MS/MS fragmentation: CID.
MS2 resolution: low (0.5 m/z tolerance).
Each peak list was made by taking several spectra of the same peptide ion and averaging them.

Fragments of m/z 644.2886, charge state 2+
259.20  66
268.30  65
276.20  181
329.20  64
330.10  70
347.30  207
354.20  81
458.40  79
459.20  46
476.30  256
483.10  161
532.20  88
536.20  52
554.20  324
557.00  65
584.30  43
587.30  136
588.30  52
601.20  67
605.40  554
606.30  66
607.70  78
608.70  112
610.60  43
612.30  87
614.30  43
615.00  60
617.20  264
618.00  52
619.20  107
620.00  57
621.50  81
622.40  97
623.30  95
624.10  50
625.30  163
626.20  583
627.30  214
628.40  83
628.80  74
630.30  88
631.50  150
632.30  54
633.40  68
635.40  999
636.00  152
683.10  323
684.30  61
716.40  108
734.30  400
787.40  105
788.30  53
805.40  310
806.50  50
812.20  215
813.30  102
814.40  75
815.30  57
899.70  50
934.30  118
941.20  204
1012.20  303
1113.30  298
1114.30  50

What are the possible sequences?
- Q[-17.0265]LEEAEEEATR (confidence 99%)

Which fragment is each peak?
259.20 (y2-NH3); 276.20 (y2); 329.20 (y3-H2O); 330.10 (y3-NH3); 347.30 (y3); 354.20 (b3); 476.30 (y4); 483.10 (b4); 532.20 (y9++); 536.20 (b5-H2O); 554.20 (b5); 587.30 (y5-H2O); 605.40 (y5); 606.30 (y5 13C); 635.40 (precursor-H2O++); 683.10 (b6); 734.30 (y6); 805.40 (y7); 806.50 (y7 13C); 812.20 (b7); 813.30 (b7 13C); 934.30 (y8); 941.20 (b8); 1012.20 (b9); 1113.30 (b10); 1114.30 (b10 13C)

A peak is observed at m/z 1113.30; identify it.
The peak at m/z 1113.30 comes from b10, that is, the first 10 residues (QLEEAEEEAT), charge 1+.

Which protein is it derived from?
Myosin-10 (Myh10, Q9JLT0), residues 1885 to 1895.